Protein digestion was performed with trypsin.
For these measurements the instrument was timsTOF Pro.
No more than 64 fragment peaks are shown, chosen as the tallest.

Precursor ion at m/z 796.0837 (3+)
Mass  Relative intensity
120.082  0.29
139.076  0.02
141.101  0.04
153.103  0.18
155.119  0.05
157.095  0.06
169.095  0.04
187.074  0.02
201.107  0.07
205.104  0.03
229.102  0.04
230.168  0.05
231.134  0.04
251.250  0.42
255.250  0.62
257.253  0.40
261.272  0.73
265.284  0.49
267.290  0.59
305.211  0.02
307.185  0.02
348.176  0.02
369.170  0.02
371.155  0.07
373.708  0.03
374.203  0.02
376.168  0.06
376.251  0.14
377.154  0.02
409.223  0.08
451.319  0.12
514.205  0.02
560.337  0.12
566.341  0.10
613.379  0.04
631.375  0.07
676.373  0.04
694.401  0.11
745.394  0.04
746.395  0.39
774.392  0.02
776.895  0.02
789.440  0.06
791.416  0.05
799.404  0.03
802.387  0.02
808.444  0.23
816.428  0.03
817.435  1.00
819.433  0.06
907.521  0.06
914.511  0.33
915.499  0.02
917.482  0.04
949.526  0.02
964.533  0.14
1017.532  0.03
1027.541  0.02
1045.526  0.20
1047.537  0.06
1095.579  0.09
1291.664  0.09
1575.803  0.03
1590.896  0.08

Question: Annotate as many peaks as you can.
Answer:
451.319 → y1
566.341 → y2
694.401 → y3
808.444 → y4
907.521 → y5
964.533 → y6
1095.579 → y7
376.251 → b1
560.337 → b3
631.375 → b4
746.395 → b5
817.435 → b6
1045.526 → b8
1291.664 → b10
791.416 → y4-NH3
776.895 → y11-NH3²⁺
789.440 → a6
1017.532 → a8
371.155 → internal PSAD
376.168 → internal PMF
120.082 → immonium F
305.211 → intact tag

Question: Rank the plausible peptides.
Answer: (+304.21)-APSADAPMFVMGVNQDK(+304.21) - 0.99

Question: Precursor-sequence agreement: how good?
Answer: The computed m/z is 796.0845; the error is therefore -1.1 ppm.

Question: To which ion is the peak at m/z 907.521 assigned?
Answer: m/z 907.521: y5, the last 5 residues (VNQDK), charge 1+.

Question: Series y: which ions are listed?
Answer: y1, y2, y3, y4, y5, y6 and y7.

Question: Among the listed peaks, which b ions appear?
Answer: b1, b3, b4, b5, b6, b8 and b10.